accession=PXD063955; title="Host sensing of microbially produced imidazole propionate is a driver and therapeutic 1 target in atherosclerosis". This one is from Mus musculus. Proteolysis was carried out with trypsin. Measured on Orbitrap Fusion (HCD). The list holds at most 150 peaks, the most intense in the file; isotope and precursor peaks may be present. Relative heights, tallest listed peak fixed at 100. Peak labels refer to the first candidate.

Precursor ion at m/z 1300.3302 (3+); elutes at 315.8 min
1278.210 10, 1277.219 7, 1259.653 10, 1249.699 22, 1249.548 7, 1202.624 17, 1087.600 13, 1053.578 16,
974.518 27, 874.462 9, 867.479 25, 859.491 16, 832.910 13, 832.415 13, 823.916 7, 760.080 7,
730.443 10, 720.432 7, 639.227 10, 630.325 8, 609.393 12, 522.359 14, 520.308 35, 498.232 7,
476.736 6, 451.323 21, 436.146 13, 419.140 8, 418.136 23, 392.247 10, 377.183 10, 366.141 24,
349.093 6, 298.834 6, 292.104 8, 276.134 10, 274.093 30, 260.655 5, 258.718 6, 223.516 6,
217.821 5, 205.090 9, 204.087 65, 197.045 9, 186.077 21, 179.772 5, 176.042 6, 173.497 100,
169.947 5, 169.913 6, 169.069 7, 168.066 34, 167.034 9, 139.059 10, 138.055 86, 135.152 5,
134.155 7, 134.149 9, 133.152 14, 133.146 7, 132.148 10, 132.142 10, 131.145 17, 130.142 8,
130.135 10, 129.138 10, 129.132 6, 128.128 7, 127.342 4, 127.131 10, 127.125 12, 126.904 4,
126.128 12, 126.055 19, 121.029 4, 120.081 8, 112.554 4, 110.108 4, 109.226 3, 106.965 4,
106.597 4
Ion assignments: 451.32 y1; 522.36 y2; 609.39 y3; 867.48 y5; 1053.58 y7; 1249.70 y9; 392.25 b1; 520.31 b2; 730.44 b4; 859.49 b5; 974.52 b6; 1087.60 b7; 1202.62 b8; 1259.65 b9; 720.43 y4-18; 377.18 int FQT; 498.23 int PAGASN; 120.08 Imm-F; 126.13 reporter ion; 127.13 reporter ion; 127.13 reporter ion; 128.13 reporter ion; 129.13 reporter ion; 129.14 reporter ion; 130.14 reporter ion; 130.14 reporter ion; 131.15 reporter ion; 132.14 reporter ion; 132.15 reporter ion; 133.15 reporter ion; 133.15 reporter ion; 134.15 reporter ion; 134.16 reporter ion; 135.15 reporter ion
Potential peptides:
1. (tmtpro)-SQPLEDLDGFQELFQTPAGASNPVSVEESAK(tmtpro), 0.90
Calculated monoisotopic mass: 3897.9769 Da
Bonds covered: 14 of 30
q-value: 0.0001
Species: Mus musculus
Observed mass: 3897.969 Da